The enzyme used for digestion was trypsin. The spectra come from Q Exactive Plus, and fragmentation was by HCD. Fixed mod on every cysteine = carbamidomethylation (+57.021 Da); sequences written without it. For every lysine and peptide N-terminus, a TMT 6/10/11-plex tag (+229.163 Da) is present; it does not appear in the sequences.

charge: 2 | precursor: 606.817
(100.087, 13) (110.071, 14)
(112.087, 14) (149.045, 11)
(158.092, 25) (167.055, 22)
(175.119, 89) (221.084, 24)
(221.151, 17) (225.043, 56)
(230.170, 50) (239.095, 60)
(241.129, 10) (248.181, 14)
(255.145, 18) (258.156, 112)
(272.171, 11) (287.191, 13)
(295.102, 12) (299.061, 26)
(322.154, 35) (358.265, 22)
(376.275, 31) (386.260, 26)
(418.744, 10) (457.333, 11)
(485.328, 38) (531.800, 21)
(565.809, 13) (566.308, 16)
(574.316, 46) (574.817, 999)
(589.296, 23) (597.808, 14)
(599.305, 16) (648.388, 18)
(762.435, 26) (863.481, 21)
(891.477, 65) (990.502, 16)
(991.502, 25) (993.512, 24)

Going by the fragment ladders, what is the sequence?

The precursor ion (m/z 606.817, charge 2+) has a neutral mass of 1211.619 Da.

In the b series, reading runs from the N-terminus and begins at a proton (1.007):
b1 287.191: +286.184 = G with the terminal +229.16
b2 386.260: +99.069 = V
b3 485.328: +99.068 = V
b4 648.388: +163.060 = Y
b5 762.435: +114.047 = N
b6 891.477: +129.042 = E
How far from the last b ion to MH+ minus water? 303.14 = a gap that may be M(+15.99) + R (this step gives no order)

These singly charged ions give only part of the sequence: GVVYNE(303.14 Da).

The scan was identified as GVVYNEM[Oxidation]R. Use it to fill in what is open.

303.14 = M[Oxidation]R (calculated 303.137)
The whole peptide comes to 1211.617 Da, against 1211.619 measured.

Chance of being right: 99%
Marked peaks:
| m/z | ion |
|---|---|
| 112.09 | R-NH3 immonium |
| 158.09 | y1-NH3+ |
| 175.12 | y1+ |
| 230.17 | whole tag |
| 258.16 | y2-CH4SO+ |
| 287.19 | b1+ |
| 322.15 | y2+ |
| 358.27 | a2+ |
| 386.26 | b2+ |
| 457.33 | a3+ |
| 485.33 | b3+ |
| 574.82 | prec-CH4SO++ |
| 597.81 | prec-H2O++ |
| 648.39 | b4+ |
| 762.44 | b5+ |
| 863.48 | a6+ |
| 891.48 | b6+ |